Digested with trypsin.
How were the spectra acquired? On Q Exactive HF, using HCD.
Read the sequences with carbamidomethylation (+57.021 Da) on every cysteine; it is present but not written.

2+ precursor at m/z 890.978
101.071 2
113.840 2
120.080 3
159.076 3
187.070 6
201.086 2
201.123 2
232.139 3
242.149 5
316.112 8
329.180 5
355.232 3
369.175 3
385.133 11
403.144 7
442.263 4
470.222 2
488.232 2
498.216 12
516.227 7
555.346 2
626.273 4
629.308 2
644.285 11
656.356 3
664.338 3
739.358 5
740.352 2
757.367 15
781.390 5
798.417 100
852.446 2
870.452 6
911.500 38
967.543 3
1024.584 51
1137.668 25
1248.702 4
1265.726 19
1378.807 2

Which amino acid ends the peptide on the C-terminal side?
Arginine (R)

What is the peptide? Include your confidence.
1. DAESLQIIIPQNQVGR, 99%

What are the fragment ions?
101.07: imm. Q | 159.08: a2 | 187.07: b2 | 201.09: internal AE | 201.12: internal SL | 232.14: y2 | 242.15: internal LQ | 316.11: b3 | 329.18: internal SLQ | 355.23: internal LQI | 385.13: b4-H2O | 403.14: b4 | 442.26: internal SLQI | 488.23: a5 | 498.22: b5-H2O | 516.23: b5 | 626.27: b6-H2O | 644.29: b6 | 739.36: b7-H2O | 757.37: b7 | 781.39: y7-NH3 | 798.42: y7 | 852.45: b8-H2O | 870.45: b8 | 911.50: y8 | 1024.58: y9 | 1137.67: y10 | 1248.70: y11-NH3 | 1265.73: y11 | 1378.81: y12

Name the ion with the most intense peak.
The peak at m/z 798.417 is assigned to y7, which represents the last 7 residues (PQNQVGR), charge 1+.

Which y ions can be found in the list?
y2, y7, y8, y9, y10, y11 and y12.